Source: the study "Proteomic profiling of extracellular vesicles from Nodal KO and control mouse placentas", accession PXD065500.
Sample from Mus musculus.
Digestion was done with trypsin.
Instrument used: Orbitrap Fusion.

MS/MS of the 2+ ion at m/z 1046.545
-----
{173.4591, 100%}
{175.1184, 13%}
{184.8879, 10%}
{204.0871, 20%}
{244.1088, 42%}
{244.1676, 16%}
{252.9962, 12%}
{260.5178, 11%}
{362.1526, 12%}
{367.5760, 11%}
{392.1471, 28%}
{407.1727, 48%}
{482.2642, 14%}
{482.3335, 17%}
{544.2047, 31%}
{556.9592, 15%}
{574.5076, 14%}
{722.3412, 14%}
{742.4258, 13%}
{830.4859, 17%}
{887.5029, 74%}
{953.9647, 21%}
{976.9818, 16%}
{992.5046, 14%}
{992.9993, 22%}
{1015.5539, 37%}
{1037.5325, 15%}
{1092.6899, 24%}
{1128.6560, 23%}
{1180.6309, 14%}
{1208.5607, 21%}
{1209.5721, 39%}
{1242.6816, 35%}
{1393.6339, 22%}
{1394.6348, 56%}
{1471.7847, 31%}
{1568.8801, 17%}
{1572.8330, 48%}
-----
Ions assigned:
mz,ion
830.4859,y7
887.5029,y8
1015.5539,y9
1128.6560,y10
1242.6816,y11
1471.7847,y13
1572.8330,y14
244.1088,b2
407.1727,b3
722.3412,b6
1037.5325,parent-H2O(2+)
Proposed sequence: GWYITTQNLQGPLSWTVK (confidence 0.99)
Mods: none; Chemical formula: C98H146N24O27; Monoisotopic mass: 2091.0789 Da; Matched intensity: 39%; Bonds covered: 10 of 17; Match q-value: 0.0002; Species: Mus musculus; Precursor neutral mass: 2091.075 Da